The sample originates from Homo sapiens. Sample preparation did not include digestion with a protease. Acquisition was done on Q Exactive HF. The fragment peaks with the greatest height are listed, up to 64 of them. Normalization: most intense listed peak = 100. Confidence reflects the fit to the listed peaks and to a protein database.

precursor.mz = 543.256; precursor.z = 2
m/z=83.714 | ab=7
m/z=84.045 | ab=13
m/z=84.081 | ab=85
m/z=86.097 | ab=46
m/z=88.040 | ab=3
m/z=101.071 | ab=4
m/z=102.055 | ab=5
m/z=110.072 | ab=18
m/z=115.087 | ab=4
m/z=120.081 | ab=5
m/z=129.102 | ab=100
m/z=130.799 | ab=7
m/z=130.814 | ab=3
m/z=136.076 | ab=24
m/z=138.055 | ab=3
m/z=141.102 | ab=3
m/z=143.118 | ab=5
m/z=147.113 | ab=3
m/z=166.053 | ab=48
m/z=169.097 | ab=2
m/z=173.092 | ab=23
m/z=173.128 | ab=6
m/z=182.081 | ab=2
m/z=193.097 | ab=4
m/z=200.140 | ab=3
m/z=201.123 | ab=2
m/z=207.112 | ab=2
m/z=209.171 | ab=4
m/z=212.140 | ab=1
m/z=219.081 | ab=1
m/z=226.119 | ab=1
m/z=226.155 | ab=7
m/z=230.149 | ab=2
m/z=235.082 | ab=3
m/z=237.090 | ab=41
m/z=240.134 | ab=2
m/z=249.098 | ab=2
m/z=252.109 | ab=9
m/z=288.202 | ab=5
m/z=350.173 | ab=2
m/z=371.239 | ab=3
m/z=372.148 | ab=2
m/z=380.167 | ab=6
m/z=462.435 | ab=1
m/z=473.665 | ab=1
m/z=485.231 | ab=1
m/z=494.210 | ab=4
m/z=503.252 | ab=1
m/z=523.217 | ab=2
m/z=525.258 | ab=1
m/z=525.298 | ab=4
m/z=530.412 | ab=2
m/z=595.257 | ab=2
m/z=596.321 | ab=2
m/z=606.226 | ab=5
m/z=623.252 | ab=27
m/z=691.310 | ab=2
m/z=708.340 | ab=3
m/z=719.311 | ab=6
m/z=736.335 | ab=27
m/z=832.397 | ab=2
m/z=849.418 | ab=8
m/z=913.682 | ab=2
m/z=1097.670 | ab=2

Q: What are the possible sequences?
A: NHQNEIIAM(+15.99)
Probability correct: 99%
Other candidates: none in contention

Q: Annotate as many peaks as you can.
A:
84.05 → imm(E-H2O)
86.10 → imm(L/I)
101.07 → imm(Q)
102.06 → imm(E)
110.07 → imm(H)
166.05 → y1
173.09 → y2-CH4SO
219.08 → y2-H2O
235.08 → b2-NH3
237.09 → y2
252.11 → b2
350.17 → y3
372.15 → internal-QNE
380.17 → b3
485.23 → internal-QNEI
494.21 → b4
595.26 → a5
606.23 → b5-NH3
623.25 → b5
708.34 → a6
719.31 → b6-NH3
736.34 → b6
832.40 → b7-NH3
849.42 → b7

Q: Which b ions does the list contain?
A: b2, b3, b4, b5, b6 and b7.

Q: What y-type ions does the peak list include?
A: y1, y2 and y3.